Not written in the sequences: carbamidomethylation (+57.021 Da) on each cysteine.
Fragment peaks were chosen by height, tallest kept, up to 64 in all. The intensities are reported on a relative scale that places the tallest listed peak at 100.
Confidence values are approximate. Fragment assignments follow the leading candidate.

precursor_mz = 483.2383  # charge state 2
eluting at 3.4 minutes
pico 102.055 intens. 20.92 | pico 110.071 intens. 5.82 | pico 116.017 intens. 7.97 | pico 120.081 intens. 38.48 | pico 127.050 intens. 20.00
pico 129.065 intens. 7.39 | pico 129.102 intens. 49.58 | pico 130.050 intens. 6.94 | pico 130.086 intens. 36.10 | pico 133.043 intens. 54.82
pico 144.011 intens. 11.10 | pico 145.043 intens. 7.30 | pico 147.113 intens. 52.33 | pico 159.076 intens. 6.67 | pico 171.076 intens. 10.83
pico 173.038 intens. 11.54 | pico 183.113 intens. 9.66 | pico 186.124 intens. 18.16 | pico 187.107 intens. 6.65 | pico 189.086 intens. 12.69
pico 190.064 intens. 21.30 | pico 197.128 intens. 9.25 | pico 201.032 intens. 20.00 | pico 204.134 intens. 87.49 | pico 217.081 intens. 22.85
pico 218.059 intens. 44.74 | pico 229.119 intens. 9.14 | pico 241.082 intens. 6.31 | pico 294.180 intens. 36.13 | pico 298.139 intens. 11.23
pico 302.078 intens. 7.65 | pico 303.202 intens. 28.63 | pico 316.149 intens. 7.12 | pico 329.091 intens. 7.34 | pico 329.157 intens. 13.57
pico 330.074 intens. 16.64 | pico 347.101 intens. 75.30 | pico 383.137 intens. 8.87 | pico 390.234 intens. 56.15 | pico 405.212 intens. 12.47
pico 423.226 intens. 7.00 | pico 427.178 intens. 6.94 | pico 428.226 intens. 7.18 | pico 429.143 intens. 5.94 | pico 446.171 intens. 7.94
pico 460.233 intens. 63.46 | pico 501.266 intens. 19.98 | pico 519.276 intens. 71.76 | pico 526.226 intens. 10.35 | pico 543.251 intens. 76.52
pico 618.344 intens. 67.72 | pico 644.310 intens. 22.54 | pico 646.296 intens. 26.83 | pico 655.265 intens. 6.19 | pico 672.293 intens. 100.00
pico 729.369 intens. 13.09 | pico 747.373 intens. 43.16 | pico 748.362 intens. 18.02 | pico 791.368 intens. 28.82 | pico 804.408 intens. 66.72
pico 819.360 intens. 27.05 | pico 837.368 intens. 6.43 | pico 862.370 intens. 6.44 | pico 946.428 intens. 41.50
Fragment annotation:
147.113	y(1)+ +K
294.180	y(2)+ +F
423.226	y(3)+ +E
329.157	b(3)+ +RGD
428.226	b(4)+ +V
543.251	b(5)+ +D
672.293	b(6)+ +E
819.360	b(7)+ +F
129.102	y(1)-H2O+
130.086	y(1)-NH3+
405.212	y(3)-H2O+
526.226	b(5)-NH3+
655.265	b(6)-NH3+
791.368	a(7)+
102.055	Imm-E
120.081	Imm-F
Peptide candidates:
#1 RGDVDEFK (near certain, 99%)
Modifications: none
Error: +0.7 ppm
Intensity explained: 32%
Bond coverage: 5 of 7
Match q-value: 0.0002
Residues whose order the peaks leave open: R1-D3

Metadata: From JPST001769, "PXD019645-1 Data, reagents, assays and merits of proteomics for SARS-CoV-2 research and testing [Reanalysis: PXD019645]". The protease used was trypsin. Measured on Orbitrap Fusion Lumos.